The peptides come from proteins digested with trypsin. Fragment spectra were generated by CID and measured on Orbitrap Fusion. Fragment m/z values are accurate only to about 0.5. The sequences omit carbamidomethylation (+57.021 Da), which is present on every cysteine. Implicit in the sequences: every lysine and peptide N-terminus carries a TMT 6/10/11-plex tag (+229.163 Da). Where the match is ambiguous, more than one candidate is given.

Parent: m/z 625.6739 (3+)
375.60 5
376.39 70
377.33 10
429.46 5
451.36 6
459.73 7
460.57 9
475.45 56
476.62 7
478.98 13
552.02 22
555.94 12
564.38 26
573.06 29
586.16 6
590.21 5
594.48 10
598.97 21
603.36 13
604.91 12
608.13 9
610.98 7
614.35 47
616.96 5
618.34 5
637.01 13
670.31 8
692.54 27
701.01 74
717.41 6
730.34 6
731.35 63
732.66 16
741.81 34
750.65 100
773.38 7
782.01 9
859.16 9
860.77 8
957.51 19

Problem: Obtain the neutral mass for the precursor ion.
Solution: Evaluating 3 × (m/z − 1.00728) gives 1874.000 Da.

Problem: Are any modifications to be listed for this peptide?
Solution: No modification to report.

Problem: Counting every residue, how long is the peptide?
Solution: Length: 12 residues.

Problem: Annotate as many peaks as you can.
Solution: 750.65 b11(2+) | 701.01 b10(2+) | 376.39 y1 | 731.35 b4 | 475.45 y2 | 573.06 y8(2+) | 957.51 b6 | 637.01 b9(2+) | 603.36 y3 | 377.33 y1 iso1 | 459.73 y6(2+) | 476.62 y2 iso1 | 717.41 y4 | 590.21 a3 | 618.34 b3

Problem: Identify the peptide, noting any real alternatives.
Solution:
#1 DICLPESNNQVK	99%